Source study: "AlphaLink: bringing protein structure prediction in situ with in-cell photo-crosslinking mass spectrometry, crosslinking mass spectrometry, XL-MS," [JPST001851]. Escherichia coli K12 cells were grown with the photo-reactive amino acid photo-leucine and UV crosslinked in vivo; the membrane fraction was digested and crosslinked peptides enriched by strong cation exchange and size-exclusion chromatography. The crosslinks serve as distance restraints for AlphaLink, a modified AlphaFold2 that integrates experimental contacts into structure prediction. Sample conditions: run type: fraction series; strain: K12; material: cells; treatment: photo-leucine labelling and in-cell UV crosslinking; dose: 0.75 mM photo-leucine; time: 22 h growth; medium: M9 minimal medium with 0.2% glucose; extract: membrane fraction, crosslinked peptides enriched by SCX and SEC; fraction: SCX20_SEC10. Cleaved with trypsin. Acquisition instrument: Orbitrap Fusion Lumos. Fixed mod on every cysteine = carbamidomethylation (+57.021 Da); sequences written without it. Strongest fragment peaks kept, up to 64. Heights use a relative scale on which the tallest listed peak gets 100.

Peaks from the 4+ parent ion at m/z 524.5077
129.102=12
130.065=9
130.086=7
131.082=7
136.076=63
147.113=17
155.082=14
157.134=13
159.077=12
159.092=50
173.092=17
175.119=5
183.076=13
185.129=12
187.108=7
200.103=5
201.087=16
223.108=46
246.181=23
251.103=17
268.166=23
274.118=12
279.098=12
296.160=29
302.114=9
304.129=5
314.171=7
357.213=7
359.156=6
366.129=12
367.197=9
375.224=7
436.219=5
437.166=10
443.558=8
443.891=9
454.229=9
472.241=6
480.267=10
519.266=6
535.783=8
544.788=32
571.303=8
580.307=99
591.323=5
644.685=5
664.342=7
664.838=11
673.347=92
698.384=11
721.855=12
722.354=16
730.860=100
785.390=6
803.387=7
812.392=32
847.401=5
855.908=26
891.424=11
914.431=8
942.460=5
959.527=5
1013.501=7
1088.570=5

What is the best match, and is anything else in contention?
EAIASYDWAENARKDEVK
Probability: 99%
Runners-up: nothing close

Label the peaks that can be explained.
y12²⁺ at 730.860, y10²⁺ at 580.307, y11²⁺ at 673.347, immonium Y at 136.076, immonium W at 159.092, int. SY-CO at 223.108, y13²⁺ at 812.392, y9²⁺ at 544.788, b3-H2O at 296.160, y14²⁺ at 855.908, y2 at 246.181, a2 at 173.092, y1 at 147.113, int. SY at 251.103, b2 at 201.087, y12-NH3²⁺ at 722.354, b2-H2O at 183.076, int. AI-CO at 157.134, y12-H2O²⁺ at 721.855, y1-H2O at 129.102, int. SYD at 366.129, int. DW-CO at 274.118, int. AI at 185.129, int. YD at 279.098, int. AS at 159.077, y15²⁺ at 891.424, y11-NH3²⁺ at 664.838, int. ASYD at 437.166, y8²⁺ at 480.267, int. DW at 302.114, b5-H2O at 454.229, b4-H2O at 367.197, y9-H2O²⁺ at 535.783, y10-H2O²⁺ at 571.303, b14²⁺ at 803.387, b3 at 314.171, y3 at 375.224, y11-H2O²⁺ at 664.342, int. AS-CO at 131.082, y1-NH3 at 130.086, y3-H2O at 357.213, b5 at 472.241, y9 at 1088.570, y14-NH3²⁺ at 847.401, y8 at 959.527

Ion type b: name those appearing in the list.
b2, b3, b5 and b14.

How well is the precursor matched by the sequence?
Calc. m/z 524.5077, error 0.0 ppm.